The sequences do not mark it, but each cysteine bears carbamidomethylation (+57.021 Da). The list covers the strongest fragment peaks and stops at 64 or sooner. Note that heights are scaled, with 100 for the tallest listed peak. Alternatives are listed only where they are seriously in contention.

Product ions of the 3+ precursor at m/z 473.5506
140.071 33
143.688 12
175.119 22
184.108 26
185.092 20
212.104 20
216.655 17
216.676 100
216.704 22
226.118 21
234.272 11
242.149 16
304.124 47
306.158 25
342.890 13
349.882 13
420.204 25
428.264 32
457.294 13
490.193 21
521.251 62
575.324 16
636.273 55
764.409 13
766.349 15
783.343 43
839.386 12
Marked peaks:
175.12,y1 +R
306.16,y2 +M
420.20,y3 +N
521.25,y4 +T
636.27,y5 +D
783.34,y6 +F
212.10,b2-H2O
490.19,b4-H2O
766.35,b6-NH3
Proposed sequence: QTYDKFDTNMR (firm, 99%)
PTMs: none
Elemental formula: C60H91N17O21S
Calculated mass: 1417.6296 Da
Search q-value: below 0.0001
Measured neutral mass: 1417.630 Da

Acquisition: The analysed material came from Bos taurus. Experimental condition: material: anterior pituitary; time: 21 weeks of age. Proteolysis was carried out with trypsin. Instrument = Q Exactive HF; fragmentation = HCD.